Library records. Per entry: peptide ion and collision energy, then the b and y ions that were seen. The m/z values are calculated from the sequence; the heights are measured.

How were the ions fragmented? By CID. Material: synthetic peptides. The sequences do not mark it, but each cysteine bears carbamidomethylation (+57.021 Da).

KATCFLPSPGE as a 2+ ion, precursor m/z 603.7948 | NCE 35
721.370, 100% b6
905.455, 96% b8
486.219, 79% y5
302.135, 69% y3
906.403, 45% y8
530.268, 10% b10²⁺
389.167, 8% y4
608.286, 8% b5
1059.529, 7% b10
501.758, 5% b9²⁺
818.423, 5% b7
461.218, 3% b4
746.372, 3% y7
205.082, 2% y2
301.187, 2% b3
1007.450, 2% y9
409.715, 1% b7²⁺

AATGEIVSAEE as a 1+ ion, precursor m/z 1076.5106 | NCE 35
929.457, 100% b10
800.415, 59% b9
642.346, 47% b7
729.378, 26% b8
934.436, 17% y9
543.277, 15% b6
534.241, 8% y5
647.325, 5% y6
430.193, 2% b5
776.367, 2% y7
833.389, 2% y8

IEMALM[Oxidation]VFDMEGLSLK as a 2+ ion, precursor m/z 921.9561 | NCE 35
1039.513, 100% y9
1285.617, 72% y11
1138.581, 69% y10
892.444, 60% y8
804.399, 58% b7
865.414, 58% y15²⁺
1496.683, 36% b13
800.893, 35% y14²⁺
1398.701, 25% y12
646.377, 24% y6
347.229, 23% y3
517.334, 22% y5
705.331, 22% b6
777.417, 22% y7
951.468, 19% b8
1326.578, 19% b11
1066.495, 18% b9
558.296, 16% b5
1600.778, 16% y14
643.312, 14% y11²⁺
1469.738, 13% y13
1383.599, 12% b12
1197.535, 10% b10
460.313, 8% y4
1583.715, 8% b14
735.373, 7% y13²⁺
445.212, 6% b4
699.854, 6% y12²⁺
1696.799, 6% b15
374.174, 5% b3
520.260, 5% y9²⁺
446.726, 4% y8²⁺
569.794, 4% y10²⁺
260.197, 2% y2

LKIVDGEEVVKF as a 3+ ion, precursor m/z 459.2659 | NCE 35
605.856, 100% b11²⁺
492.318, 86% y4
393.250, 73% y3
621.361, 41% y5
294.181, 40% y2
442.740, 40% b8²⁺
166.086, 38% y1
1082.609, 21% b10
378.219, 20% b7²⁺
755.430, 18% b7
884.472, 18% b8
404.216, 15% y7²⁺
569.366, 14% b5
631.853, 14% y11²⁺
246.663, 13% y4²⁺
242.186, 12% b2
311.184, 11% y5²⁺
567.806, 11% y10²⁺
541.808, 8% b10²⁺
355.270, 7% b3
983.541, 6% b9
375.705, 5% y6²⁺
511.264, 5% y9²⁺
454.339, 4% b4
227.673, 3% b4²⁺
285.186, 3% b5²⁺
626.387, 3% b6
197.128, 2% y3²⁺
807.425, 2% y7
313.697, 1% b6²⁺
922.452, 1% y8

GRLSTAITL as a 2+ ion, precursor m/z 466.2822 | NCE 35
699.415, 100% b7
400.735, 99% b8²⁺
233.150, 63% y2
800.462, 28% b8
586.331, 9% b6
346.234, 5% y3
350.211, 3% b7²⁺
515.294, 2% b5
414.246, 1% b4
417.271, 1% y4

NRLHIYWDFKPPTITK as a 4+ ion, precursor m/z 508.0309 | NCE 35
549.778, 100% b8²⁺
466.284, 56% y8²⁺
656.398, 47% y6
523.277, 21% b12³⁺
328.703, 16% y6²⁺
623.312, 16% b9²⁺
634.378, 13% b5
490.926, 12% b11³⁺
521.294, 12% b4
523.798, 11% y9²⁺
698.369, 11% y11²⁺
399.224, 8% b6²⁺
687.359, 7% b10²⁺
492.264, 6% b7²⁺
559.345, 6% y5
616.837, 6% y10²⁺
754.911, 6% y12²⁺
317.693, 4% b5²⁺
384.235, 4% b3
628.337, 4% b15³⁺
797.442, 4% b6
231.650, 3% y4²⁺
261.151, 3% b4²⁺
462.292, 3% y4
549.296, 3% y13³⁺
361.245, 2% y3
392.750, 2% y7²⁺
415.877, 2% b9³⁺
458.575, 2% b10³⁺
556.960, 1% b13³⁺
594.654, 1% b14³⁺

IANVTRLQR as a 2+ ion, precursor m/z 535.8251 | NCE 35
896.531, 100% b8
175.119, 30% y1
416.262, 29% y3
479.283, 26% y8²⁺
299.171, 23% b3
655.389, 21% b6
443.764, 17% y7²⁺
768.473, 14% b7
673.410, 13% y5
185.128, 10% b2
398.240, 10% b4
303.178, 9% y2
386.743, 9% y6²⁺
286.685, 5% y4²⁺
337.209, 4% y5²⁺
499.287, 4% b5
886.522, 3% y7
328.198, 1% b6²⁺
448.769, 1% b8²⁺
772.479, 1% y6

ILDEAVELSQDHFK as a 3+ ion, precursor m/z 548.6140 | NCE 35
709.333, 100% y12²⁺
765.875, 24% y13²⁺
227.175, 5% b2
651.820, 4% y11²⁺
587.299, 2% y10²⁺

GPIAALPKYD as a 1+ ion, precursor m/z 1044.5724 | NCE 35
522.256, 100% y4
911.535, 85% b9
523.324, 41% b6
777.414, 17% y7
635.340, 16% y5
410.240, 9% b5
706.377, 9% y6
748.472, 6% b8
425.203, 4% y3
339.203, 3% b4
620.377, 3% b7
890.498, 2% y8

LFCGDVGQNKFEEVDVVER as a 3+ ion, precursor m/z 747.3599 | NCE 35
990.460, 100% y17²⁺
910.445, 42% y16²⁺
991.430, 24% b9
774.886, 23% y13²⁺
824.420, 18% y14²⁺
617.325, 14% y5
845.436, 10% y7
716.394, 8% y6
974.479, 8% y8
1063.994, 7% y18²⁺
682.346, 6% y11²⁺
692.307, 6% b6
812.377, 6% b14²⁺
869.891, 6% b15²⁺
421.190, 5% b3
502.298, 5% y4
698.322, 5% b12²⁺
881.934, 5% y15²⁺
633.800, 4% b11²⁺
762.843, 4% b13²⁺
1121.547, 4% y9
261.160, 3% b2
403.230, 3% y3
593.239, 3% b5
625.325, 2% y10²⁺
919.425, 2% b16²⁺
968.959, 2% b17²⁺
877.387, 1% b8
1119.525, 1% b10